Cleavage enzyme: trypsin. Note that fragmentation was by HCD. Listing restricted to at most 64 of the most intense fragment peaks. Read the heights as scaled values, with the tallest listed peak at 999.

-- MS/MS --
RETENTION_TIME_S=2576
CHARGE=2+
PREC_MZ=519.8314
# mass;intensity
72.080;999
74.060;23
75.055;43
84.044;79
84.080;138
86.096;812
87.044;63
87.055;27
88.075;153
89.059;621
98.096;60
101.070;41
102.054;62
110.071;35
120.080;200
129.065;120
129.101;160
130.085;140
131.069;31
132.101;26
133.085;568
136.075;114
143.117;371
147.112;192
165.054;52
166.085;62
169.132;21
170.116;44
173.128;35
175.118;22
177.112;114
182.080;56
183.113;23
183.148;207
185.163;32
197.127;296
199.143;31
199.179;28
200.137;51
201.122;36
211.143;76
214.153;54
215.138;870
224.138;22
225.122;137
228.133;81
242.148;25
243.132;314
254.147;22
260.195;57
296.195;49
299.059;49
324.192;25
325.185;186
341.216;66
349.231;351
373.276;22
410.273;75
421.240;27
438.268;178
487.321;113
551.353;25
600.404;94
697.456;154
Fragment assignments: 72.080: immonium V; 215.138: a2; 86.096: immonium L/I; 349.231: y6(2+); 243.132: b2; 197.127: internal-VP; 183.148: internal-PI-CO; 147.112: y1; 325.185: internal-PIN; 438.268: internal-PINL; 129.101: y1-H2O; 697.456: y6; 130.085: y1-NH3; 84.080: immonium K-NH3; 225.122: b2-H2O; 487.321: y4; 600.404: y5; 228.133: internal-IN; 84.044: immonium E-H2O; 211.143: internal-PI; 341.216: internal-INL; 102.054: a1; 260.195: y2; 200.137: internal-IN-CO; 421.240: b4-H2O; 87.055: immonium N; 324.192: b3-H2O; 551.353: internal-PINLI; 373.276: y3; 169.132: internal-VP-CO
Likeliest peptide: EIVPINLIK
Estimated confidence: confident
Modifications: none
Mass error: -0.2 ppm
Matched intensity: 64%
Observed mass: 1037.648 Da
Residues the ladder does not order: E1-I2